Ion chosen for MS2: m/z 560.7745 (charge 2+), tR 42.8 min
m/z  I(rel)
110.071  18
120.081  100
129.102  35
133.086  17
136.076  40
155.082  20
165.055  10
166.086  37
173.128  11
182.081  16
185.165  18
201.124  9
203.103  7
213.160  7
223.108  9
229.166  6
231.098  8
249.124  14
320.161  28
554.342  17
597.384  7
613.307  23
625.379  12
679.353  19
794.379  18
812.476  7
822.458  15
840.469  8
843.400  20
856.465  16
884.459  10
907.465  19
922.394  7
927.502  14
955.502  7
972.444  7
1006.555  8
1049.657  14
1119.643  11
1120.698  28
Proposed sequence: KQWETQPGF [fairly confident, 90%]
Modified residues: none
Molecular formula: C52H73N13O15
Calculated monoisotopic mass: 1119.5349 Da
Matched intensity: 26%
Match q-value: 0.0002
Protein: Importin-11 (IPO11, Q9UI26)
Measured neutral mass: 1119.534 Da
Labelled peaks: 120.081 = imm(F), 166.086 = y1, 223.108 = y2, 229.166 = a2, 320.161 = y3

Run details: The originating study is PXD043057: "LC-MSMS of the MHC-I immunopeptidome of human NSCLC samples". Species of origin: Homo sapiens. Experimental condition: material: lung tumor tissue; clinical group: non-small cell lung carcinoma; extract: MHC class I immunoprecipitation (W6/32), eluted peptides. No digest: the peptides were measured without adding a protease. Acquisition instrument: orbitrap.